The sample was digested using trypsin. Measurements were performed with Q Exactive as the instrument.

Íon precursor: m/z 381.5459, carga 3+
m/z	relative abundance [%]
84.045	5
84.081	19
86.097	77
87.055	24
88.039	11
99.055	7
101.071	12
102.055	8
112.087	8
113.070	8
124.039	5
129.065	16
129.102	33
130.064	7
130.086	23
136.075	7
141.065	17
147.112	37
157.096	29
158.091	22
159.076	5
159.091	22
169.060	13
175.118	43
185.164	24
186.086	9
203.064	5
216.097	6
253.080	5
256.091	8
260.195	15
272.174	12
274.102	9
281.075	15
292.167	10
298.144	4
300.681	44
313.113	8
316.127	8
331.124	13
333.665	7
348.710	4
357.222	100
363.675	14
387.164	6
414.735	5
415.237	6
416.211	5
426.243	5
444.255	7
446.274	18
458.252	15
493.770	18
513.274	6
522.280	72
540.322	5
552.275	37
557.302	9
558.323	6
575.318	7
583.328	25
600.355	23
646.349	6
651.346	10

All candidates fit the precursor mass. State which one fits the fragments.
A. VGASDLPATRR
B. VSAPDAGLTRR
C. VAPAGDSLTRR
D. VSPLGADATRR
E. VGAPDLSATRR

Selected: A, VGASDLPATRR.

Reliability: confident, 99%
Identified fragments: 86.097 = L/I immonium; 88.039 = D immonium; 101.071 = int(GA-CO); 112.087 = R-NH3 immonium; 129.065 = int(GA); 129.102 = a2; 141.065 = int(AS-H2O); 157.096 = b2; 158.091 = y1-NH3; 159.076 = int(AS); 175.118 = y1; 203.064 = int(SD); 216.097 = int(GAS); 256.091 = int(ASD-H2O); 274.102 = int(ASD); 292.167 = y5-NH3++; 300.681 = y5++; 331.124 = int(GASD); 348.710 = y6-NH3++; 357.222 = y6++; 414.735 = y7++; 415.237 = y3-NH3; 426.243 = int(PATR); 458.252 = y8++; 493.770 = y9++; 513.274 = y10-H2O++; 522.280 = y10++; 583.328 = y5-NH3; 600.355 = y5